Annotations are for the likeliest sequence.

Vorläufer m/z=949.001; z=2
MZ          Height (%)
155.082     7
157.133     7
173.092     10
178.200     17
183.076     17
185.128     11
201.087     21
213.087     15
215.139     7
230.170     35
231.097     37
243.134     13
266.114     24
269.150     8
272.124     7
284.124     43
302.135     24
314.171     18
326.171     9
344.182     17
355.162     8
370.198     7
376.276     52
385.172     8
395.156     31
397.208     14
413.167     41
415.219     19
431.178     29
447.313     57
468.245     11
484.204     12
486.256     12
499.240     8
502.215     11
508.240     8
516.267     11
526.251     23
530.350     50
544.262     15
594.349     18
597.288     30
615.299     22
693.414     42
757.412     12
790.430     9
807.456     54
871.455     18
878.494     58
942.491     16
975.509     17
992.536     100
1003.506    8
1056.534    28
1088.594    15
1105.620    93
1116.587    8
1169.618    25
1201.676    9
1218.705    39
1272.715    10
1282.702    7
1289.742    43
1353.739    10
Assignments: 173.09 a2, 183.08 b2-H2O, 201.09 b2, 230.17 intact tag, 284.12 b3-H2O, 302.14 b3, 314.17 internal EIA, 326.17 internal TEI-H2O, 344.18 internal TEI, 376.28 y1, 413.17 b4-H2O, 415.22 internal ATEI, 431.18 b4, 447.31 y2, 516.27 a5, 526.25 b5-H2O, 530.35 y3-CH4SO, 544.26 b5, 594.35 y3, 597.29 b6-H2O, 615.30 b6, 693.41 y4-CH4SO, 757.41 y4, 807.46 y5-CH4SO, 871.46 y5, 878.49 y6-CH4SO, 942.49 y6, 992.54 y7-CH4SO, 1056.53 y7, 1105.62 y8-CH4SO, 1169.62 y8, 1218.71 y9-CH4SO, 1282.70 y9, 1289.74 y10-CH4SO, 1353.74 y10
Peptide candidates:
#1 EATEIAILNANYM(+15.99)AK(+229.16) (99%)
Modified residues: oxidation on M13 and a TMT 6/10/11-plex tag on K15 | Protein: Glycine dehydrogenase (decarboxylating), mitochondrial (Gldc, Q91W43) | Residues whose order the peaks leave open: E1-A2

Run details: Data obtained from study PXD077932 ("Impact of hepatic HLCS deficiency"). Taxonomy: Mus musculus. Recorded for this sample: run type: fraction series; material: liver; genotype: Hlcs floxed; time: 24 h fasted; tmt mix: eGFP-injected control and iCre-injected Hlcs liver knockout; fraction: 16. The enzyme used for digestion was trypsin. Instrument: Orbitrap Fusion Lumos (fragmentation by HCD).